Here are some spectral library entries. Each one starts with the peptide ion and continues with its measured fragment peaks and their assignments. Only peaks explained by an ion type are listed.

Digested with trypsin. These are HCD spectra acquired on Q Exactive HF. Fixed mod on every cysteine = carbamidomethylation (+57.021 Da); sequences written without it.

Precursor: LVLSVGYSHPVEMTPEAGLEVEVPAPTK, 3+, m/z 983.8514
peak 147.113 I=9 y1
peak 173.127 I=7 internal-LS-CO
peak 185.165 I=42 a2
peak 199.107 I=13 internal-TP
peak 201.124 I=10 internal-LS
peak 213.160 I=48 b2
peak 227.103 I=19 internal-PE
peak 298.140 I=19 internal-PEA
peak 345.213 I=48 y3
peak 395.267 I=16 b4-H2O
peak 416.256 I=12 y4
peak 513.303 I=100 y5
peak 597.291 I=11 internal-PEAGLE
peak 612.371 I=27 y6
peak 718.885 I=8 y14^2
peak 741.418 I=13 y7
peak 840.485 I=27 y8
peak 969.533 I=21 y9
peak 1139.630 I=25 y11
peak 1210.662 I=18 y12
peak 1219.591 I=8 y23^2
peak 1412.736 I=13 b13
peak 1436.757 I=33 y14
peak 1495.765 I=18 b14-H2O
peak 1496.764 I=21 b14-H2O iso1
peak 1513.752 I=21 b14
peak 1537.832 I=7 y15
Confidence: firm, 99%

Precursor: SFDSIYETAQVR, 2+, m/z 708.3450
peak 120.080 I=10 immonium F
peak 136.075 I=3 immonium Y
peak 175.118 I=10 y1
peak 203.066 I=6 internal-DS
peak 207.113 I=50 a2
peak 235.108 I=26 b2
peak 263.102 I=4 internal-FD
peak 274.187 I=5 y2
peak 316.149 I=3 internal-DSI
peak 332.123 I=4 b3-H2O
peak 350.133 I=16 b3
peak 385.216 I=2 y3-NH3
peak 419.156 I=21 b4-H2O
peak 437.168 I=10 b4
peak 473.282 I=11 y4
peak 574.331 I=23 y5
peak 685.366 I=3 y6-H2O
peak 703.374 I=24 y6
peak 848.433 I=3 y7-H2O
peak 866.436 I=100 y7
peak 979.527 I=17 y8
peak 1066.556 I=18 y9
peak 1163.568 I=4 y10-H2O
peak 1181.581 I=28 y10
Confidence: firm, 99%

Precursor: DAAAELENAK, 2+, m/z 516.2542
peak 130.085 I=6 y1-NH3
peak 143.082 I=16 internal-AA
peak 147.113 I=11 y1
peak 159.076 I=83 a2
peak 173.091 I=3 internal-AE-CO
peak 187.071 I=100 b2
peak 201.086 I=10 internal-AE
peak 201.123 I=7 y2-NH3
peak 215.138 I=3 internal-EL-CO
peak 216.099 I=4 internal-EN-CO
peak 218.149 I=8 y2
peak 240.097 I=7 b3-H2O
peak 243.133 I=7 internal-EL
peak 244.092 I=3 internal-EN
peak 258.108 I=42 b3
peak 272.123 I=6 internal-AAE
peak 297.119 I=3 internal-ENA-H2O
peak 314.171 I=3 internal-AEL
peak 315.131 I=3 internal-ENA
peak 315.167 I=8 y3-NH3
peak 329.145 I=8 b4
peak 332.192 I=24 y3
peak 357.177 I=6 internal-LEN
peak 428.212 I=5 internal-LENA
peak 443.224 I=11 y4-H2O
peak 458.184 I=3 b5
peak 461.235 I=20 y4
peak 574.319 I=46 y5
peak 685.349 I=13 y6-H2O
peak 703.362 I=47 y6
peak 757.379 I=3 y7-NH3
peak 774.399 I=61 y7
peak 845.436 I=34 y8
Confidence: firm, 99%

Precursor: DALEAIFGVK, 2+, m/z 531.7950
peak 120.081 I=11 immonium F
peak 129.102 I=11 y1-H2O
peak 130.086 I=7 y1-NH3
peak 147.113 I=17 y1
peak 157.133 I=8 internal-AL-CO
peak 159.076 I=72 a2
peak 185.128 I=6 internal-AL
peak 187.071 I=60 b2
peak 201.087 I=7 internal-EA
peak 215.139 I=22 internal-LE-CO
peak 243.134 I=19 internal-LE
peak 246.182 I=11 y2
peak 261.160 I=5 internal-IF
peak 282.143 I=4 b3-H2O
peak 296.162 I=5 internal-ALE-H2O
peak 300.156 I=15 b3
peak 303.203 I=39 y3
peak 314.172 I=18 internal-ALE
peak 318.181 I=6 internal-IFG
peak 389.218 I=11 internal-AIFG
peak 429.201 I=5 b4
peak 450.272 I=60 y4
peak 563.356 I=27 y5
peak 634.393 I=99 y6
peak 745.423 I=18 y7-H2O
peak 763.434 I=100 y7
peak 876.520 I=38 y8
Confidence: firm, 99%

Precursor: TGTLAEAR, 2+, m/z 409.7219
peak 131.081 I=8 a2
peak 158.092 I=6 y1-NH3
peak 159.076 I=26 b2
peak 175.118 I=19 y1
peak 229.128 I=6 y2-NH3
peak 232.128 I=7 a3
peak 242.113 I=13 b3-H2O
peak 246.156 I=45 y2
peak 260.125 I=16 b3
peak 280.164 I=7 y5^2
peak 350.193 I=22 y7-H2O^2
peak 375.200 I=20 y3
peak 446.235 I=100 y4
peak 559.318 I=49 y5
peak 660.368 I=27 y6
peak 717.385 I=25 y7
Confidence: firm, 99%